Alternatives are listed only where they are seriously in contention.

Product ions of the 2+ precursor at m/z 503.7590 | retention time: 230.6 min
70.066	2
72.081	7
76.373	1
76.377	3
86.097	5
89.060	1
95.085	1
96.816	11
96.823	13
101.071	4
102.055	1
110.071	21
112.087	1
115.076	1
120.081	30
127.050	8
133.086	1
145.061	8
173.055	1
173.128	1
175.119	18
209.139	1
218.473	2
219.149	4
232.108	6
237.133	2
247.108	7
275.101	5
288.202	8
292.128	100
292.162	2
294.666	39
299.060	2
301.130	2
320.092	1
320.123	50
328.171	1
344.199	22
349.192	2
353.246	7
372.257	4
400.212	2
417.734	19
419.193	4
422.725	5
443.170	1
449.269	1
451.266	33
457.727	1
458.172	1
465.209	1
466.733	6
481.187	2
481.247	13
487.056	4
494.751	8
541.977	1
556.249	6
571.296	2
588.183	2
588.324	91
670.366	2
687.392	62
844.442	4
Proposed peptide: (cam)-DFVHYLR
Confidence in the match: 75%
Could also be: D(cam)FVHYLR, 15%
Positional isomers that this scan does not fully resolve.
Measured neutral mass: 1005.503 Da
Peak assignments under the best match: 292.128 (a2), 588.324 (y4), 687.392 (y5), 320.123 (b2), 294.666 (y4++), 451.266 (y3), 120.081 (imm F), 344.199 (y5++), 110.071 (imm H), 417.734 (y6++), 175.119 (y1), 145.061 (a1), 288.202 (y2), 494.751 (prec-H2O++), 72.081 (imm V), 556.249 (b4), 86.097 (imm L/I), 419.193 (b3), 571.296 (y4-NH3), 237.133 (int. VH), 670.366 (y5-NH3), 301.130 (int. HY), 173.055 (b1), 209.139 (int. VH-CO), 112.087 (imm R-NH3)

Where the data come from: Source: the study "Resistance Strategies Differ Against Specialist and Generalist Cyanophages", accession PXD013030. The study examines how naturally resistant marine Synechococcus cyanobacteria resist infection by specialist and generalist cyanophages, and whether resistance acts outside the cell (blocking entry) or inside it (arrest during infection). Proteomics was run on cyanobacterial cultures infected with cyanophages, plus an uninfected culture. Experimental condition: organism: Synechococcus; treatment: uninfected. Peptides were generated by digestion with trypsin. Data were collected with HCD fragmentation on Q Exactive.